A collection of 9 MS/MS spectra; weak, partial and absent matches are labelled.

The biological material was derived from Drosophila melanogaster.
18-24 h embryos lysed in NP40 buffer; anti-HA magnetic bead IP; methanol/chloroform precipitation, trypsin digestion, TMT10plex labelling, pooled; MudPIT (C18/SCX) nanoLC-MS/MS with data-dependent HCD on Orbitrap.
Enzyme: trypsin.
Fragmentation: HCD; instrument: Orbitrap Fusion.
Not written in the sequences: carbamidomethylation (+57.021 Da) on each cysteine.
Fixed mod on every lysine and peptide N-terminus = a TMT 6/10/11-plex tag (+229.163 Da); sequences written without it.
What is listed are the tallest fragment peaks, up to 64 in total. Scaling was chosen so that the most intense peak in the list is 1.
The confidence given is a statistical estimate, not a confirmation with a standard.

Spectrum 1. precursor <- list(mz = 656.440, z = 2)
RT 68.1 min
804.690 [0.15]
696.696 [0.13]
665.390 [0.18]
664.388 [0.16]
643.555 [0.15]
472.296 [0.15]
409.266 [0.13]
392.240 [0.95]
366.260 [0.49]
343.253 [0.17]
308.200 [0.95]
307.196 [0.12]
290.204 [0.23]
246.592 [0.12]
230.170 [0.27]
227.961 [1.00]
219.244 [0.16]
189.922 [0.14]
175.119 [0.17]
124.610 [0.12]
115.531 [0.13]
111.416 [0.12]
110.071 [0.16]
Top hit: no peptide assigned

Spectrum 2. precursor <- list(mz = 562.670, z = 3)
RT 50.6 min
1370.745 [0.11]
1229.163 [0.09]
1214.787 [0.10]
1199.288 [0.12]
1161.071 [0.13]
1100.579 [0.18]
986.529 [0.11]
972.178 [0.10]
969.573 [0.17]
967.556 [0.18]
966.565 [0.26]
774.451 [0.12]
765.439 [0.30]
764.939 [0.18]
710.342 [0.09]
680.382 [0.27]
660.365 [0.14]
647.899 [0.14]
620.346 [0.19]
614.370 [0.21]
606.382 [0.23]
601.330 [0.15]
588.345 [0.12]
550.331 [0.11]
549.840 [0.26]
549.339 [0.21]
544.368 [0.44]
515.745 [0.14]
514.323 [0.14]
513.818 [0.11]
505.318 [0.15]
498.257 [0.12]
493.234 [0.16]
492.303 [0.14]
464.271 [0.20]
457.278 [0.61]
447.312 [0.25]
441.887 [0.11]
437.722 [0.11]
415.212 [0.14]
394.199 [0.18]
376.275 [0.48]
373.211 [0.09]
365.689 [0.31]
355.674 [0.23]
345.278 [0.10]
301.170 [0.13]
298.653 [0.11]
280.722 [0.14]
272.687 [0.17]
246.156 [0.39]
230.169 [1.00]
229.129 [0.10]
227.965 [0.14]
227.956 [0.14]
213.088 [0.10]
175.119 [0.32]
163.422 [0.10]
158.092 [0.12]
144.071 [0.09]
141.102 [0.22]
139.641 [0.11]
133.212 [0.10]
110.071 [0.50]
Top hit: KNPDLAITEAR (prob. 0.75)
Interpreted peaks:
230.169 whole tag
457.278 b4^2
246.156 y2
175.119 y1
549.840 b6^2+i
549.339 b6^2
660.365 y6
514.323 b5^2+i
158.092 y1-NH3
513.818 b5^2
229.129 y2-NH3

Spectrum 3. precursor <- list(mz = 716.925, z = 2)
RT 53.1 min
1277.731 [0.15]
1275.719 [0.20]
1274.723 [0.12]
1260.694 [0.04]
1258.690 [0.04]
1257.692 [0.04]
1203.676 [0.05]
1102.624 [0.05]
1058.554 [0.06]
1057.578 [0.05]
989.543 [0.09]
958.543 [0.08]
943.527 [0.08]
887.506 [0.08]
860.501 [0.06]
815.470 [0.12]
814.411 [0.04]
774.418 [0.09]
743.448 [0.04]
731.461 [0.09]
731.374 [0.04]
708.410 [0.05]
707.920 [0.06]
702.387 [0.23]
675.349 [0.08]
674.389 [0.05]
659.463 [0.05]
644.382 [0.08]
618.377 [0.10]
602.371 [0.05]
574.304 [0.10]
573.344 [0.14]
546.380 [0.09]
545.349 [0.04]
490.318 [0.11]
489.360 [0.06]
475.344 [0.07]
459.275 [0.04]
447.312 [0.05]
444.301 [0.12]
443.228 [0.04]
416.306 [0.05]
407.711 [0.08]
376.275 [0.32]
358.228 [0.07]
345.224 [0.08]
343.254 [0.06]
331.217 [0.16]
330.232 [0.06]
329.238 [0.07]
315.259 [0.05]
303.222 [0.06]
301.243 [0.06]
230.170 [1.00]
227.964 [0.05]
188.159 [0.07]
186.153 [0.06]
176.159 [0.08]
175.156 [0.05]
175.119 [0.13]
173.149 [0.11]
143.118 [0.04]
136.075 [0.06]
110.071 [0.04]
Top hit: TIEELQNK (prob. 0.95)
Interpreted peaks:
230.170 whole tag
376.275 y1
702.387 b4
331.217 b1
573.344 b3
815.470 b5
444.301 b2
490.318 y2
618.377 y3
731.461 y4
989.543 y6
943.527 b6
707.920 p-H2O^2
303.222 a1
860.501 y5
1057.578 b7
1102.624 y7
416.306 a2
674.389 a4
708.410 p-NH3^2
545.349 a3

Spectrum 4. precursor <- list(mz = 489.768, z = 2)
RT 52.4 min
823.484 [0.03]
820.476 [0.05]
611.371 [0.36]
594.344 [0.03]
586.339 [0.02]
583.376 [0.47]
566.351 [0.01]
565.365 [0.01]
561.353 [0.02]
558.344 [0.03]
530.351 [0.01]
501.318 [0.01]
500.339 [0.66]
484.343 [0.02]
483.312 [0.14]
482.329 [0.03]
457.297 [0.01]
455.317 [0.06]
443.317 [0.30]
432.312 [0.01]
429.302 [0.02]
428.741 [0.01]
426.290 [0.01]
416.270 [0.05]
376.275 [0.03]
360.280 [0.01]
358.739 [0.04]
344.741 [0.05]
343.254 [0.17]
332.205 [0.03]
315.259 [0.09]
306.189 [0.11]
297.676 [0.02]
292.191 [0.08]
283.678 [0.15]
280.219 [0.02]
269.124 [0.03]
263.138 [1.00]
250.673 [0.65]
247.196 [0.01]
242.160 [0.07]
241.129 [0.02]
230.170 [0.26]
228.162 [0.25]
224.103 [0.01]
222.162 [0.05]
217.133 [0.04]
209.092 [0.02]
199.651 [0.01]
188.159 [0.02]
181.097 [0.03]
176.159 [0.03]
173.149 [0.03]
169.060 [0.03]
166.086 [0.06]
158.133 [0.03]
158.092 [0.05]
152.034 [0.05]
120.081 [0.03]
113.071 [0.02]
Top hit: none found

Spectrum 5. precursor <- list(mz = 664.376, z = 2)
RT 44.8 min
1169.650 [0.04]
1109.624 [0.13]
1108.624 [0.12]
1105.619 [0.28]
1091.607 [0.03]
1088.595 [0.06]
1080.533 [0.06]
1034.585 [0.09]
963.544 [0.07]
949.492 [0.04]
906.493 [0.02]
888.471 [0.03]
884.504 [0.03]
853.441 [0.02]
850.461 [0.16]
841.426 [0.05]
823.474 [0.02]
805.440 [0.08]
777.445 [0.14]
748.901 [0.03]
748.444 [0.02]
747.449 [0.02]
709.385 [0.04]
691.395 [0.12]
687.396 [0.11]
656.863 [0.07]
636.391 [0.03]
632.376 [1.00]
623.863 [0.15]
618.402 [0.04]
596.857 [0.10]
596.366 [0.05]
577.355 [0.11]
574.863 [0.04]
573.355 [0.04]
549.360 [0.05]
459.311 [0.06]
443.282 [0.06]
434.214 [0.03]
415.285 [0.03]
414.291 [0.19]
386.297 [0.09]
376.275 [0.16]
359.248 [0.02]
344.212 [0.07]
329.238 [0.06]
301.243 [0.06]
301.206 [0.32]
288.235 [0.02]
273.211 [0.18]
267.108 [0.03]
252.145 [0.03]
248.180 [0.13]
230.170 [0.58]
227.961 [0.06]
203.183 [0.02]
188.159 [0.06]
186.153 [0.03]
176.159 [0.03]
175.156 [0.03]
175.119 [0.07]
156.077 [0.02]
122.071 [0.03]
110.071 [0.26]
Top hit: AIYNNM[+15.9949]K (prob. 0.80)
Interpreted peaks:
632.376 p-CH4SO^2
230.170 whole tag
301.206 b1
414.291 b2
273.211 a1
850.461 y5-CH4SO
376.275 y1
777.445 a5
691.395 b4
687.396 y4-CH4SO
577.355 b3
386.297 a2
805.440 b5
963.544 y6-CH4SO
459.311 y2-CH4SO
549.360 a3
573.355 y3-CH4SO
888.471 b6-CH4SO
359.248 y1-NH3

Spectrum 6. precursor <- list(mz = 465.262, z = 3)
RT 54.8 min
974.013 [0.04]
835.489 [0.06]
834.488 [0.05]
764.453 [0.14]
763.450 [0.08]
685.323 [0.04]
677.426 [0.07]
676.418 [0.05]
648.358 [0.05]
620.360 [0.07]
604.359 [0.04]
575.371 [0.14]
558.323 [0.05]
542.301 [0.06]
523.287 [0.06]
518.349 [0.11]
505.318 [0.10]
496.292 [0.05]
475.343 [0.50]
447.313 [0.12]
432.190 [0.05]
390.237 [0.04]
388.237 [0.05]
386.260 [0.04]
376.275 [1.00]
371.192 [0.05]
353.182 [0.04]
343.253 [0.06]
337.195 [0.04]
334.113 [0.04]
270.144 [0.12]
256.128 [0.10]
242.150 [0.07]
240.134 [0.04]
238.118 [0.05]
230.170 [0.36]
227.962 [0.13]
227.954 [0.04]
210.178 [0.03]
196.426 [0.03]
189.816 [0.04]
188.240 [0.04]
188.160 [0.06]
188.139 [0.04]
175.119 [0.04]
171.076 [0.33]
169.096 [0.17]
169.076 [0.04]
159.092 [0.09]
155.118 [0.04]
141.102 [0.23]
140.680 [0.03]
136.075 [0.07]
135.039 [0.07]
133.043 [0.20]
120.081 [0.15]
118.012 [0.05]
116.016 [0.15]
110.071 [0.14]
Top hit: no peptide assigned

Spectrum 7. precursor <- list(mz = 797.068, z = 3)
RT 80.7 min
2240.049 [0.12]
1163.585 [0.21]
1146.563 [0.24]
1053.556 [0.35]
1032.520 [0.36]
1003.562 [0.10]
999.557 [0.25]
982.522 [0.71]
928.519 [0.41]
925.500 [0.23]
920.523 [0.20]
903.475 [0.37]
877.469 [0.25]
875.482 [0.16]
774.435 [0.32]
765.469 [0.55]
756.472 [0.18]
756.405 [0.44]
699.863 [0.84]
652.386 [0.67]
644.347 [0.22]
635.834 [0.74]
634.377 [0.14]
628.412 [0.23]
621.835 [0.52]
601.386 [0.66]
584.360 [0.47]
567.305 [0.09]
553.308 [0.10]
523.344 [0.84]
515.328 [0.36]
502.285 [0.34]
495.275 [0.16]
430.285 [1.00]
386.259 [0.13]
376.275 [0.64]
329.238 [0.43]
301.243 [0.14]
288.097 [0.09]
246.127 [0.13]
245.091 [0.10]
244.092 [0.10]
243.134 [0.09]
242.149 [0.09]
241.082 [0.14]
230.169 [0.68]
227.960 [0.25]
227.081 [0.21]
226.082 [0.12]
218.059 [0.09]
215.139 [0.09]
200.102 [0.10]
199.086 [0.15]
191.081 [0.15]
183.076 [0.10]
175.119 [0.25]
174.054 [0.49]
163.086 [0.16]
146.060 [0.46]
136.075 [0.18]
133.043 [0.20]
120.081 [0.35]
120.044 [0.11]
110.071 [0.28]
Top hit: unknown

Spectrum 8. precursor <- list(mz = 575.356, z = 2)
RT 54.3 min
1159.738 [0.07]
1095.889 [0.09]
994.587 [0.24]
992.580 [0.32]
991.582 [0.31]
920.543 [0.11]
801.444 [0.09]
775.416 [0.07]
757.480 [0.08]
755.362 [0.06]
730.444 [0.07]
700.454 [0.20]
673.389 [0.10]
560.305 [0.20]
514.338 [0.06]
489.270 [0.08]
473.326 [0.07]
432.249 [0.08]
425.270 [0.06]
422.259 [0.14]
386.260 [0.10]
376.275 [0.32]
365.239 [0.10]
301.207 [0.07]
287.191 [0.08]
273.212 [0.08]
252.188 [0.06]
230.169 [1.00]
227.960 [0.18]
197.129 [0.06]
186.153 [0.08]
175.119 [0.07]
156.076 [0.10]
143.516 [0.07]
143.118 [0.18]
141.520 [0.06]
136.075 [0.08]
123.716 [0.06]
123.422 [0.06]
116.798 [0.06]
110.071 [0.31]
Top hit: AMGALTK (prob. 0.85)
Interpreted peaks:
230.169 whole tag
376.275 y1
700.454 y5-H2O
560.305 b4
673.389 b5
489.270 b3
273.212 a1
432.249 b2
301.207 b1

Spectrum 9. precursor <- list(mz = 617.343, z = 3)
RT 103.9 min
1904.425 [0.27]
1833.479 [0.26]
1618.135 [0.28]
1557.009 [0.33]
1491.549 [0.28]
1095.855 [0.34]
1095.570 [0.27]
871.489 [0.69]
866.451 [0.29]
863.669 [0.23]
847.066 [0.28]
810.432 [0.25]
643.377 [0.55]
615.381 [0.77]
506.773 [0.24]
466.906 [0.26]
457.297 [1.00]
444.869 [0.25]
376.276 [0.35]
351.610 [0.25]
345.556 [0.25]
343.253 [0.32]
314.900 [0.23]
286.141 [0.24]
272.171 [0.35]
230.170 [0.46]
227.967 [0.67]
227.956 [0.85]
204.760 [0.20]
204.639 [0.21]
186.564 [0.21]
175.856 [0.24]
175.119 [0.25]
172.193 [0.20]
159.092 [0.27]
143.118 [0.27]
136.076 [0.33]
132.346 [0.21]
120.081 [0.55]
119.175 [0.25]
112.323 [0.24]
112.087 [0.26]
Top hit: INWIDLGLNYFPR (prob. 0.90)
Interpreted peaks:
457.297 b2
615.381 a3
871.489 b5
120.081 imm. F
643.377 b3
230.170 whole tag
272.171 y2
136.076 imm. Y
343.253 b1
866.451 y7
159.092 imm. W
112.087 imm. R-NH3
175.119 y1
286.141 internal DLG